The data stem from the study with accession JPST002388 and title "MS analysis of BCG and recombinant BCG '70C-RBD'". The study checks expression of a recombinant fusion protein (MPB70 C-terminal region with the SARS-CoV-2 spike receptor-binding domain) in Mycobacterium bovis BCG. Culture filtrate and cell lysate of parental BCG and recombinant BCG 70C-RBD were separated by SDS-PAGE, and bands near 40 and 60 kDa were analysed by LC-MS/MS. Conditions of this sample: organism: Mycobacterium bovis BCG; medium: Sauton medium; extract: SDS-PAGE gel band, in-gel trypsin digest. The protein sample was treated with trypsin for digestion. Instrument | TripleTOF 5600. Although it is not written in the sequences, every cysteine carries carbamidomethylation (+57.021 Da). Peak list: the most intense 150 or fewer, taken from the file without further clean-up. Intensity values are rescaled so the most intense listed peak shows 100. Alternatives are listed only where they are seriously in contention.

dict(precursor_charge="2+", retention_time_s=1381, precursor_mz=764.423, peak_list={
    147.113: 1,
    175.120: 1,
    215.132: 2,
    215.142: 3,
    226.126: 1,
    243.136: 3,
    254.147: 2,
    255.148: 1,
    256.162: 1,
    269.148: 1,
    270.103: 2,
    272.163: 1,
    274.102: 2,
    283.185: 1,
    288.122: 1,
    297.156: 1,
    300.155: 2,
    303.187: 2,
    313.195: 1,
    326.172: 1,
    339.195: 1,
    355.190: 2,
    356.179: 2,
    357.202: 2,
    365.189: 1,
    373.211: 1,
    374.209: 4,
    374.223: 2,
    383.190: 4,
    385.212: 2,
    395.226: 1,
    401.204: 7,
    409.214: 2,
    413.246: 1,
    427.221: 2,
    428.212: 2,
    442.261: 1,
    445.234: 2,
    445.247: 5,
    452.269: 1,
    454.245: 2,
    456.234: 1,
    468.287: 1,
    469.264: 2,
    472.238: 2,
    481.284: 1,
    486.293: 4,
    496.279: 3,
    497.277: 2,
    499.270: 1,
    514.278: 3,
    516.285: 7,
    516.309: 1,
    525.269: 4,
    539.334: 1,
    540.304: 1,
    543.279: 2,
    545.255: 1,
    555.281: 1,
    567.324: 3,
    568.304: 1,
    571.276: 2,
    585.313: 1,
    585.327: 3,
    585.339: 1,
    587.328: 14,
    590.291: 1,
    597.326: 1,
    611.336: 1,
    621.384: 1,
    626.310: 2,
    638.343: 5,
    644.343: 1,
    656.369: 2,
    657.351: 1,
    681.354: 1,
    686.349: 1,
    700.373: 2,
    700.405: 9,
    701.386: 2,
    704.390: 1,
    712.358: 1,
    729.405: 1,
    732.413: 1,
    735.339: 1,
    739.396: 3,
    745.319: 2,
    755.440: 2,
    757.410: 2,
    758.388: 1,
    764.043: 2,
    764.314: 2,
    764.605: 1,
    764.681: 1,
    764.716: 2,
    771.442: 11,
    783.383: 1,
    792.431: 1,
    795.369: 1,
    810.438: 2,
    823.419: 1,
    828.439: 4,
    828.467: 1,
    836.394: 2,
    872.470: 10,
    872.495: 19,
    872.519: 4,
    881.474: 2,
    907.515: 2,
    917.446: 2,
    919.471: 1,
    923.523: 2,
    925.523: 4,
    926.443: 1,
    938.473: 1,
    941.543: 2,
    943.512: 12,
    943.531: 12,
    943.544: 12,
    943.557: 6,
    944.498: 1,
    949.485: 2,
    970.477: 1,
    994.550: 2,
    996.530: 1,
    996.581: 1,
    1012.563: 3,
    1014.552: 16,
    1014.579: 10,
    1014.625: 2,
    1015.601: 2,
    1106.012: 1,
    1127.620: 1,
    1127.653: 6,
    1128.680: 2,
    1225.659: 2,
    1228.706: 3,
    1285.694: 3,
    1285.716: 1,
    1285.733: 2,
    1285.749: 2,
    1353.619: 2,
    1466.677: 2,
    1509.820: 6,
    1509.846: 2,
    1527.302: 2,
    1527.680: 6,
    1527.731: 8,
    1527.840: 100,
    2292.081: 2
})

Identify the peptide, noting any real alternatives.
LEGTLAATALAAAAGAR
ID confidence: very strong, 99%

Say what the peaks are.
175.120 y1
215.142 a2
243.136 b2
256.162 int. LAA
272.163 a3
288.122 int. EGT
300.155 b3
303.187 y3
357.202 y4-NH3
373.211 a4
374.209 y4
383.190 b4-H2O
401.204 b4
428.212 y5-NH3
445.247 y5
486.293 a5
496.279 b5-H2O
497.277 b5-H2O iso1
499.270 y6-NH3
514.278 b5
516.285 y6
567.324 b6-H2O
585.327 b6
587.328 y7
638.343 b7-H2O
656.369 b7
700.405 y8
729.405 a8
739.396 b8-H2O
755.440 precursor-H2O^2
757.410 b8
771.442 y9
810.438 b9-H2O
828.439 b9
872.495 y10
923.523 b10-H2O
925.523 y11-H2O
941.543 b10
943.531 y11
994.550 b11-H2O
996.581 y12-H2O
1012.563 b11
1014.579 y12
1127.653 y13
1225.659 b14
1228.706 y14
1285.733 y15
1527.840 precursor

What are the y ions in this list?
y1, y3, y4, y5, y6, y7, y8, y9, y10, y11, y12, y13, y14 and y15.

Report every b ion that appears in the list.
b2, b3, b4, b5, b6, b7, b8, b9, b10, b11 and b14.

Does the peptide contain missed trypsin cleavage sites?
Missed sites: 0.

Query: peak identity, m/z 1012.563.
m/z 1012.563 is identified as b11, representing the first 11 residues (LEGTLAATALA), charge 1+.